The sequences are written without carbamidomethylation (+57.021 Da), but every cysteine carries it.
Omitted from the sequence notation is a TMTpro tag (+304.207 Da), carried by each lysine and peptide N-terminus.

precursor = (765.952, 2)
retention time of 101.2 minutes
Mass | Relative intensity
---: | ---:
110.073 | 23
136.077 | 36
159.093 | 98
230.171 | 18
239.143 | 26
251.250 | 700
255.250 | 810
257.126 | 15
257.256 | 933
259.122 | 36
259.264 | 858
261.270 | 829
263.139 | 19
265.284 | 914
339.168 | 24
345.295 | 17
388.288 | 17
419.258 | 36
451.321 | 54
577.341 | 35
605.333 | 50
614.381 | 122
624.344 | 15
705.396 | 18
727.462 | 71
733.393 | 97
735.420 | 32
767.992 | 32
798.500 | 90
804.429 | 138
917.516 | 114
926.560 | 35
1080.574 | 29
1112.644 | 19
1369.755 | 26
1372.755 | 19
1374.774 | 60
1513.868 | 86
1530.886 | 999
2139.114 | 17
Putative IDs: {"NWQAIYK": "probable"}
Mods: only the fixed ones; Intensity explained: 27%; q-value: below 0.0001; Precursor neutral mass: 1529.889 Da
Assigned peaks:
1530.89 parent
804.43 b4
614.38 y2
917.52 b5
159.09 W immonium
733.39 b3
798.50 y4
727.46 y3
451.32 y1
605.33 b2
419.26 b1
136.08 Y immonium
926.56 y5
577.34 a2
1080.57 b6
1112.64 y6
705.40 a3

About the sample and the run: Sample origin: Cricetulus griseus. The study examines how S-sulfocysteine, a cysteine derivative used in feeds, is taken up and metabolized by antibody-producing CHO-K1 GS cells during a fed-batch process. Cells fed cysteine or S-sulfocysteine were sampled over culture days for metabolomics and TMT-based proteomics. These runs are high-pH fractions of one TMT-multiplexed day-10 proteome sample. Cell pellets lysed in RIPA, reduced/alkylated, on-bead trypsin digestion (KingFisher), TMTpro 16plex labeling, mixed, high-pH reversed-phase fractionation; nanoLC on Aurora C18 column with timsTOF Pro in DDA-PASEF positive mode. The sample: run type: fraction series; strain: CHO-K1 GS; material: cells; extract: tryptic peptides, high pH reversed-phase fraction; fraction: fraction 4. Proteolytic enzyme: trypsin. Spectrometer: timsTOF Pro.